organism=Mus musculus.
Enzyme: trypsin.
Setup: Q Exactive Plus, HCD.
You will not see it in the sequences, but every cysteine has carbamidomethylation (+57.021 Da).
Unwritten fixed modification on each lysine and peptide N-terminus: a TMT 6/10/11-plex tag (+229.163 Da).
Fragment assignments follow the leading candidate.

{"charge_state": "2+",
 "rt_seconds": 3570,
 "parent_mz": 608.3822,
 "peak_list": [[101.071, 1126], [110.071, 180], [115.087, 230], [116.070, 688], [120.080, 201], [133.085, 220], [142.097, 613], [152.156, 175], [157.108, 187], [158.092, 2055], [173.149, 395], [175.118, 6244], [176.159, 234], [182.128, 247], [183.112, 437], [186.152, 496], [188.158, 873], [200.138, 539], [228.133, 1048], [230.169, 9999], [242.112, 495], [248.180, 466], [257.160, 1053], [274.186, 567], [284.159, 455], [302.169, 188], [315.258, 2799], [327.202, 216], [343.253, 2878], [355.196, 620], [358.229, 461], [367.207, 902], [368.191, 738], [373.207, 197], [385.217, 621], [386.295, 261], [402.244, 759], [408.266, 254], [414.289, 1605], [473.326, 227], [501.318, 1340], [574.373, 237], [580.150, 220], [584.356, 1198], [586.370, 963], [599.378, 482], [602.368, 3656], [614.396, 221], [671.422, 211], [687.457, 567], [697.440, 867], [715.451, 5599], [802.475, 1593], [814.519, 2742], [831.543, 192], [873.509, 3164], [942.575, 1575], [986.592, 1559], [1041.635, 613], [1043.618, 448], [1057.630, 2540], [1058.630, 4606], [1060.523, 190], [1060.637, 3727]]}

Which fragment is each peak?
imm Q 101.071; y1-H2O 157.108; y1-NH3 158.092; y1 175.118; internal-VQ-CO 200.138; internal-VQ 228.133; tag ion 230.169; y2-NH3 257.160; y2 274.186; internal-STL-H2O 284.159; internal-STL 302.169; a1 315.258; internal-VQV 327.202; b1 343.253; y6^2 358.229; internal-ASTL 373.207; y3-NH3 385.217; a2 386.295; y3 402.244; b2 414.289; a3 473.326; b3 501.318; a4 574.373; b4-H2O 584.356; precursor-H2O^2 599.378; b4 602.368; y5 614.396; a5 687.457; b5-H2O 697.440; b5 715.451; y7 802.475; b6 814.519; y8 873.509; b7 942.575; b8 1041.635

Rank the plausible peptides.
1) LASTLVQVR: confident

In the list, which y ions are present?
y1, y2, y3, y5, y6, y7 and y8.